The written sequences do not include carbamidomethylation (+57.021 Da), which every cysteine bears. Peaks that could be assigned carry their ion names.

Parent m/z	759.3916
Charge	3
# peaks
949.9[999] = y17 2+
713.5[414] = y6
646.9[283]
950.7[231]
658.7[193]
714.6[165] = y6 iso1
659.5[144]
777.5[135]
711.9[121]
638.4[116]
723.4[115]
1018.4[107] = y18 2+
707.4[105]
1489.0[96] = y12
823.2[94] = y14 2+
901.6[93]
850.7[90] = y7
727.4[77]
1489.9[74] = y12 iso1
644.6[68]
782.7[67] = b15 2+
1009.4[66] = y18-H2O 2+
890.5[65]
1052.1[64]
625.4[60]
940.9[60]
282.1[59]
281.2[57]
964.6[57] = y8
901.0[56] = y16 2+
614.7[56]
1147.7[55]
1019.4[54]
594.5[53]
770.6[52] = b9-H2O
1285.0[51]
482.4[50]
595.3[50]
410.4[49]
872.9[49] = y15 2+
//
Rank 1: GSPHPGVGVPTYYNHPEALKR
Reliability: 90%
Mods: none
Calculated mass: 2275.1498 Da
Share of listed intensity explained: 49%
Bond coverage: 9 of 20
Order not fixed by the main ion series: G1-P3, G8-V9, P10-Y13, P16-R21

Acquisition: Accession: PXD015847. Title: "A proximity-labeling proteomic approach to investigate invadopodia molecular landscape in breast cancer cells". organism=Homo sapiens. The sample: strain: MDA-MB-231; material: cells; extract: avidin pulldown of biotinylated proteins. The sample was digested using trypsin. Spectrometer: LTQ Orbitrap Velos. Low-resolution MS/MS; allow 0.5 m/z on fragment masses.